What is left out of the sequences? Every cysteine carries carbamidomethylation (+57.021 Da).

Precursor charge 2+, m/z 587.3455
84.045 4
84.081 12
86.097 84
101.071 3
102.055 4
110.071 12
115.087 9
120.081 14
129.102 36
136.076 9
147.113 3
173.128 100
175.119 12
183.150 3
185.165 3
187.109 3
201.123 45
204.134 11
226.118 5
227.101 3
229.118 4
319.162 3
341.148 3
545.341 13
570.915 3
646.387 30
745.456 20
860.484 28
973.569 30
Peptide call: SILDVTGLTVR (very strong, 99%)
Monoisotopic mass: 1172.6765 Da
Matched intensity: 72%
Cleavages seen: 6 of 10
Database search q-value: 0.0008
Precursor neutral mass: 1172.676 Da
Residues the ladder does not order: S1-I2, G7-V10
Peak identities:
| m/z | ion |
|---|---|
| 86.097 | immonium L/I |
| 173.128 | a2+ |
| 175.119 | y1+ |
| 201.123 | b2+ |
| 229.118 | int LD |
| 545.341 | y5+ |
| 646.387 | y6+ |
| 745.456 | y7+ |
| 860.484 | y8+ |
| 973.569 | y9+ |

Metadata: The material is from Microbacterium sp. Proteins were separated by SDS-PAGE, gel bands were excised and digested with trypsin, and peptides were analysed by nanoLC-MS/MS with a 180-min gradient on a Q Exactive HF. The sample: strain: HG3. Digested with trypsin. Instrument: Q Exactive HF.